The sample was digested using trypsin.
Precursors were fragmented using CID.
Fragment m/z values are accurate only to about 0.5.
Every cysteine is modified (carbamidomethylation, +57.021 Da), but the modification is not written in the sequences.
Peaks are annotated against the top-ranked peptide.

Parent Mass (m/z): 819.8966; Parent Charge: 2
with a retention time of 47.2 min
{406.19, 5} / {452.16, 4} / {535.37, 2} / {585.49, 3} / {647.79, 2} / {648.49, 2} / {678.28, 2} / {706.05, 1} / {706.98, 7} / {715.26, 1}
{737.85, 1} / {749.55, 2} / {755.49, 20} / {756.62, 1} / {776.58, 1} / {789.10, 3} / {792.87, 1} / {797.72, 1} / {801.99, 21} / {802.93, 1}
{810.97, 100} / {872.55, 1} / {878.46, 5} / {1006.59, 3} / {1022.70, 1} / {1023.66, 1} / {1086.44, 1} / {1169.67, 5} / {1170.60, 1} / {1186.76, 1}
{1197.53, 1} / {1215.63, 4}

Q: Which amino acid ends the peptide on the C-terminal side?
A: Lysine, K.

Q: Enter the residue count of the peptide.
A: 15 residues long.

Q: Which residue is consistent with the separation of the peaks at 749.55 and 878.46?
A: It works out to 128.91, which fits glutamate (E) (residue mass 129.04).

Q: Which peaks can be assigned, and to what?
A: 810.97 (parent-H2O++), 755.49 (y14++), 706.98 (y13++), 878.46 (y8), 1169.67 (y10), 406.19 (y4), 1215.63 (b11-H2O), 452.16 (b5-H2O), 585.49 (y10++), 1006.59 (y9), 749.55 (y7), 648.49 (y6), 535.37 (y5), 1170.60 (y10 iso1)

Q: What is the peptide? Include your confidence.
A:
1) EPGGEYKETIETGTK (0.99)